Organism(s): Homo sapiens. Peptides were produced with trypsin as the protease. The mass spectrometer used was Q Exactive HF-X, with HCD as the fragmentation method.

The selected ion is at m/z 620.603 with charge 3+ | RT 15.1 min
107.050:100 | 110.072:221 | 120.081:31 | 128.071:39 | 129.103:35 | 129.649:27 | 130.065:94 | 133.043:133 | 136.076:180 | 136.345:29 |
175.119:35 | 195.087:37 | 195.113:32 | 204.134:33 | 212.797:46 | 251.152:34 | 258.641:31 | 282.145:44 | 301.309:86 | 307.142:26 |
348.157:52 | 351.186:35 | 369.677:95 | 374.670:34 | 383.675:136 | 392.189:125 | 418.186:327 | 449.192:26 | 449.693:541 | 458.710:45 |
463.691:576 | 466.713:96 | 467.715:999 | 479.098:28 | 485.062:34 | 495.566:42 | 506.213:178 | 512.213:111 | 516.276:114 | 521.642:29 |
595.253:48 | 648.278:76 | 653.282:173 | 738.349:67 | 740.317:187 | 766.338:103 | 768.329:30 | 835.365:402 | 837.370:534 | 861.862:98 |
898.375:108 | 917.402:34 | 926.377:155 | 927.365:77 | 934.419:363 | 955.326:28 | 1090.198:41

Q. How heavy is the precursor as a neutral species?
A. 1858.787 Da, i.e. (m/z − 1.00728) × 3.

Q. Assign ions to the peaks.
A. y9++ at 467.715, b8++ at 463.691, y8 at 837.370, y9 at 934.419, immonium H at 110.072, y7 at 740.317, y5 at 506.213, y6 at 653.282, b8 at 926.377, b7++ at 383.675, immonium C(cam) at 133.043, b9++ at 512.213, a8 at 898.375, b7 at 766.338, y16++ at 861.862, a7 at 738.349, b6++ at 348.157, b11-H2O++ at 595.253, y9-H2O++ at 458.710, internal PPS at 282.145, b2 at 195.087, y1 at 175.119, b3 at 351.186, y9-NH3 at 917.402, b7-H2O++ at 374.670, internal PP at 195.113, immonium F at 120.081, y4 at 449.192

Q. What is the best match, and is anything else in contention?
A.
1. HGRPC[Carbamidomethyl]SAC[Carbamidomethyl]PPSFGGGC[Carbamidomethyl]R, probability 99%

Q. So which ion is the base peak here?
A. That peak, m/z 467.715, is y9++: the last 9 residues (PPSFGGGCR), charge 2+.

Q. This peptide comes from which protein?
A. Cysteine-rich secretory protein LCCL domain-containing 1 (CRISPLD1, Q9H336), residues 220 to 236.

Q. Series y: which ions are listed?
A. y1, y4, y5, y6, y7, y8, y9 and y16.